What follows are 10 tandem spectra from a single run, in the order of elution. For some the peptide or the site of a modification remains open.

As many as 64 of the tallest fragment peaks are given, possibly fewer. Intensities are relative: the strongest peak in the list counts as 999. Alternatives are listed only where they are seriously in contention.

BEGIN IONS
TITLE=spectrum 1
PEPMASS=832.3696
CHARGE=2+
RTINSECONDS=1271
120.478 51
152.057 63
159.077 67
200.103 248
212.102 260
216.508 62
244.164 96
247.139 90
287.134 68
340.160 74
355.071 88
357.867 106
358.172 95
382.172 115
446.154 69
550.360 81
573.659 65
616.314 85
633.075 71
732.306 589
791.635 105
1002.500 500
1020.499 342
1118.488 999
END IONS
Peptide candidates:
  ASAQSTPSTTPHSS[Phospho]PK [55%]
  ASAQSTPSTTPHS[Phospho]SPK [30%]
Positional isomers that this scan does not fully resolve.
Precursor neutral mass: 1662.725 Da
Matched peaks under the best match: 244.164 (y2); 732.306 (y6); 1118.488 (y10); 159.077 (b2); 358.172 (b4); 1020.499 (y10-H3PO4); 212.102 (b3-H2O); 340.160 (b4-H2O); 200.103 (internal-AQ); 287.134 (internal-SAQ)

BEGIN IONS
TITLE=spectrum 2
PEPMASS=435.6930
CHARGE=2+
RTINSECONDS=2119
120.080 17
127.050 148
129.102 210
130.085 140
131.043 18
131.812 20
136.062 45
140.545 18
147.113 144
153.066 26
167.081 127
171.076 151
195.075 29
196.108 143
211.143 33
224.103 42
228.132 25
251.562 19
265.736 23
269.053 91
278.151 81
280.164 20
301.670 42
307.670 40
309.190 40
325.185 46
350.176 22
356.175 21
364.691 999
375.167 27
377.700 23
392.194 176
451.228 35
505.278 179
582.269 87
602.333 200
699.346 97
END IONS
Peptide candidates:
  TS[Phospho]PLNMK [85%]
  T[Phospho]SPLNMK [15%]
Positional isomers that this scan does not fully resolve.
Calculated mass: 869.3718 Da
Intensity explained: 41%
Bonds covered: 5 of 6
Precursor neutral mass: 869.371 Da
Peptide ends: one end was not made by the enzyme
Order not fixed by the main ion series: T1-S2
Matched peaks under the best match: 147.113 (y1); 278.151 (y2); 392.194 (y3); 505.278 (y4); 602.333 (y5); 301.670 (y5++); 269.053 (b2); 129.102 (y1-H2O); 130.085 (y1-NH3); 375.167 (y3-NH3); 171.076 (b2-H3PO4); 325.185 (internal-PLN)

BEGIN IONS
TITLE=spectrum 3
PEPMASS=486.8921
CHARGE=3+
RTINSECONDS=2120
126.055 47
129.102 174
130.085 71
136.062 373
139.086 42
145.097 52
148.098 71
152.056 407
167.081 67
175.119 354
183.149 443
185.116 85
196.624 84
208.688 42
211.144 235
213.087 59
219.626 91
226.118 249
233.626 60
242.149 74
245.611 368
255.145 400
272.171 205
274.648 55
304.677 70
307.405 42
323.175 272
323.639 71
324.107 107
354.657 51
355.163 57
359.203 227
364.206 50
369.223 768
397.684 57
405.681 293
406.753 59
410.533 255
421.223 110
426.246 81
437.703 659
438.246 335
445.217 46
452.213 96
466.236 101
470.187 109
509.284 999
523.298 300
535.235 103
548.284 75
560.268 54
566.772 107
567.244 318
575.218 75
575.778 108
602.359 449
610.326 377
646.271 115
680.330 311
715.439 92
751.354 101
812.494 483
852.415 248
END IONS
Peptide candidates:
  LPPQEDATAS[Phospho]PPR [99%]
Calculated mass: 1457.6552 Da
Intensity explained: 48%
Bonds covered: 7 of 12
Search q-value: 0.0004
Precursor neutral mass: 1457.654 Da
Peptide ends: one end was not made by the enzyme
Order not fixed by the main ion series: L1-P2, P3-D6, A9-S10
Matched peaks: 175.119 (y1); 272.171 (y2); 369.223 (y3); 185.116 (y3++); 354.657 (y6++); 211.144 (b2); 680.330 (b6); 751.354 (b7); 852.415 (b8); 255.145 (y2-NH3); 438.246 (y4-H3PO4); 219.626 (y4-H3PO4++); 509.284 (y5-H3PO4); 610.326 (y6-H3PO4); 575.778 (y11-H3PO4++); 183.149 (a2); 226.118 (internal-PQ); 355.163 (internal-PQE); 452.213 (internal-PPQE); 470.187 (internal-PQED); 567.244 (internal-PPQED)

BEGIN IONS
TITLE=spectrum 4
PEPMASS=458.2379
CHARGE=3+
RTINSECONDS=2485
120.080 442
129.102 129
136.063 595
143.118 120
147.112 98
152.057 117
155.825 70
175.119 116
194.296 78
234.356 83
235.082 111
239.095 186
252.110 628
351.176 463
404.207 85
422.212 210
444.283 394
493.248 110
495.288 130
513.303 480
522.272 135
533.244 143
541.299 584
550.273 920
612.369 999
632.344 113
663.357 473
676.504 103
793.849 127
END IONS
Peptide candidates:
  NHVAAGLVS[Phospho]PSLK [98%]
Calculated mass: 1371.6912 Da
Intensity explained: 64%
Bonds covered: 8 of 12
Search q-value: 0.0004
Precursor neutral mass: 1371.692 Da
Peptide ends: one end was not made by the enzyme
Order not fixed by the main ion series: N1-H2, V8-S9, P10-L12
Matched peaks: 147.112 (y1); 444.283 (y4); 252.110 (b2); 351.176 (b3); 422.212 (b4); 493.248 (b5); 550.273 (b6); 663.357 (b7); 129.102 (y1-H2O); 513.303 (y5-H3PO4); 612.369 (y6-H3PO4); 235.082 (b2-NH3); 404.207 (b4-H2O); 533.244 (b6-NH3)

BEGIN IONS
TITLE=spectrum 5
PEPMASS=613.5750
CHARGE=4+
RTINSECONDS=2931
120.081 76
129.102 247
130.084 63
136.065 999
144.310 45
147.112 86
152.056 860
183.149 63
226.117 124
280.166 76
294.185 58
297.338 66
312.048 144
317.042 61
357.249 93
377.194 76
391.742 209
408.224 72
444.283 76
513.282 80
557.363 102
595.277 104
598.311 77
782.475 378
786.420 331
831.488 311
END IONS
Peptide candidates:
  HKEEAPAS[Phospho]PLRPLYPQISPLK [90%]
Calculated mass: 2450.2723 Da
Intensity explained: 43%
Bonds covered: 6 of 20
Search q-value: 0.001
Precursor neutral mass: 2450.271 Da
Peptide ends: one end was not made by the enzyme
Order not fixed by the main ion series: H1-A5, P6-Y14, P15-Q16, P19-L20
Matched peaks: 147.112 (y1); 357.249 (y3); 444.283 (y4); 557.363 (y5); 782.475 (y7); 391.742 (y7++); 595.277 (b5); 129.102 (y1-H2O); 130.084 (y1-NH3); 831.488 (y15-H3PO4++); 377.194 (b3-H2O); 786.420 (b14-H3PO4++)

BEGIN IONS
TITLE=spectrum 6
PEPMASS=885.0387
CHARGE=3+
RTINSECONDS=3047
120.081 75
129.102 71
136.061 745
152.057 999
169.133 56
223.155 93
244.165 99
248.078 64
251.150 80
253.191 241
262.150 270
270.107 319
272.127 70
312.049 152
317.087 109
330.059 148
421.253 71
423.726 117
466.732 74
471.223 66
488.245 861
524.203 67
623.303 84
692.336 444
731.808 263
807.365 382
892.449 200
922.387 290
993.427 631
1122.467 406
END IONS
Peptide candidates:
  HIGLDSS[Phospho]SIGSGPGDAEADDGFPESR [35%]
  HIGLDSSS[Phospho]IGSGPGDAEADDGFPESR [20%]
  HIGLDS[Phospho]SSIGSGPGDAEADDGFPESR [20%]
  HIGLDSSSIGS[Phospho]GPGDAEADDGFPESR [10%]
Positional isomers that this scan does not fully resolve.
Precursor neutral mass: 2652.094 Da
Matched peaks under the best match: 262.150 (y2); 488.245 (y4); 692.336 (y6); 807.365 (y7); 922.387 (y8); 993.427 (y9); 1122.467 (y10); 731.808 (y14++); 251.150 (b2); 421.253 (b4); 471.223 (y4-NH3); 892.449 (b9-H3PO4); 223.155 (a2); 270.107 (internal-PGD); 120.081 (immonium F)

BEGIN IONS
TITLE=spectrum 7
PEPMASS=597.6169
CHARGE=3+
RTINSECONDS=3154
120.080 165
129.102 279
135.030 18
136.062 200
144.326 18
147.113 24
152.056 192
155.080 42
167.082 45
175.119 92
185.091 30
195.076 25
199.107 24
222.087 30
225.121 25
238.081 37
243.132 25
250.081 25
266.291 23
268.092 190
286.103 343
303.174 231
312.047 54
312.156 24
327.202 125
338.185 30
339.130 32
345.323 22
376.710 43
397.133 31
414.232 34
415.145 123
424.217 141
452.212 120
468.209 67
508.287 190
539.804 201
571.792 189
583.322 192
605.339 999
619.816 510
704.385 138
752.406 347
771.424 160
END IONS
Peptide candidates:
  S[Phospho]SEEISPTKFPGLYR [60%]
  SS[Phospho]EEISPTKFPGLYR [40%]
Positional isomers that this scan does not fully resolve.
Precursor neutral mass: 1789.829 Da
Matched peaks under the best match: 175.119 (y1); 338.185 (y2); 508.287 (y4); 605.339 (y5); 303.174 (y5++); 752.406 (y6); 376.710 (y6++); 539.804 (y9++); 583.322 (y10++); 704.385 (y12++); 286.103 (b3-H3PO4); 415.145 (b4-H3PO4); 155.080 (internal-PG); 167.082 (internal-SP-H2O); 185.091 (internal-SP); 199.107 (internal-PT); 225.121 (internal-EI-H2O); 243.132 (internal-EI); 327.202 (internal-PTK); 414.232 (internal-SPTK); 120.080 (immonium F)

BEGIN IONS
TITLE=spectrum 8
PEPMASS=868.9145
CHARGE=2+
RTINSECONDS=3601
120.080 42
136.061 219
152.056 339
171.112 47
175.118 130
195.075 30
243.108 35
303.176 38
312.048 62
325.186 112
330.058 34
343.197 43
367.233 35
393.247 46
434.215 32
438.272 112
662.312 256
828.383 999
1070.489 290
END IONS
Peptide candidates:
  GLATLLNQPS[Phospho]PMMQR [99%]
Calculated mass: 1735.8151 Da
Intensity explained: 72%
Bonds covered: 6 of 14
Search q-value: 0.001
Precursor neutral mass: 1735.814 Da
Peptide ends: one end was not made by the enzyme
Order not fixed by the main ion series: G1-L2, A3-T4, L5-S10, P11-M12
Matched peaks: 175.118 (y1); 303.176 (y2); 434.215 (y3); 662.312 (y5); 171.112 (b2); 343.197 (b4); 828.383 (y7-H3PO4); 1070.489 (y9-H3PO4); 325.186 (b4-H2O); 438.272 (b5-H2O); 243.108 (internal-NQ)

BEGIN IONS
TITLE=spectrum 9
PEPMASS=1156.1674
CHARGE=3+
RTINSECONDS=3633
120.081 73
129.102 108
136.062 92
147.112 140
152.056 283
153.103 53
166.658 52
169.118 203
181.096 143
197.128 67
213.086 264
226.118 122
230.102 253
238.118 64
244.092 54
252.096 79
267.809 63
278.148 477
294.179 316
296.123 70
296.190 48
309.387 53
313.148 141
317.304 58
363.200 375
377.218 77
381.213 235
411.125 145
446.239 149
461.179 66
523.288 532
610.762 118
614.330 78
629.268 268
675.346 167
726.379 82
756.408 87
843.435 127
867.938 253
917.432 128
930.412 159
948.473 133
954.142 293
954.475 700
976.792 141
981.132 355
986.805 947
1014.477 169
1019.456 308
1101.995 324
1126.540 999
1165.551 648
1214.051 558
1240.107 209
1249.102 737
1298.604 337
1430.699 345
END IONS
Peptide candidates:
  TQT[Phospho]PPVS[Phospho]PAPQPTEERLPSS[Phospho]PVYEDAASFK [65%]
  TQT[Phospho]PPVS[Phospho]PAPQPTEERLPS[Phospho]SPVYEDAASFK [15%]
  TQT[Phospho]PPVS[Phospho]PAPQPT[Phospho]EERLPSSPVYEDAASFK [5%]
Positional isomers that this scan does not fully resolve.
Precursor neutral mass: 3465.480 Da
Matched peaks under the best match: 147.112 (y1); 294.179 (y2); 381.213 (y3); 523.288 (y5); 930.412 (y8); 1126.540 (y10); 1101.995 (y19++); 1298.604 (y23++); 1019.456 (y27+++); 411.125 (b3); 129.102 (y1-H2O); 363.200 (y3-H2O); 1165.551 (y21-H3PO4++); 213.086 (b2-NH3); 313.148 (b3-H3PO4); 461.179 (internal-PPVS[Phospho]); 629.268 (internal-PPVS[Phospho]PA); 726.379 (internal-PTEERL); 120.081 (immonium F)

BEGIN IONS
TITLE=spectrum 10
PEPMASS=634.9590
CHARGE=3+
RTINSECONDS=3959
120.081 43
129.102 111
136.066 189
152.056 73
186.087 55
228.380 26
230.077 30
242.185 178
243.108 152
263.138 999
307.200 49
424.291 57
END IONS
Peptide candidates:
  KLS[Phospho]LGQYDNDAGGQLPF [50%]
  KLSLGQY[Phospho]DNDAGGQLPF [10%]
Positional isomers that this scan does not fully resolve.
Precursor neutral mass: 1901.855 Da
Matched peaks under the best match: 263.138 (y2); 242.185 (b2); 424.291 (b4-H3PO4); 186.087 (internal-GQ); 230.077 (internal-DN); 243.108 (internal-GGQ); 120.081 (immonium F)

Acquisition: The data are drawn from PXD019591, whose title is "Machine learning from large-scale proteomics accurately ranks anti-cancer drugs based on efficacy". The sample comes from Homo sapiens. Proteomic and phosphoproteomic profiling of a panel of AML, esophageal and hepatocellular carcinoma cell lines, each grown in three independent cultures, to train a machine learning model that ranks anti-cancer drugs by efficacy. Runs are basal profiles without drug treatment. Conditions of this sample: material: cancer cell line. The peptides come from proteins digested with trypsin. Mass spectrometer used: Q Exactive Plus.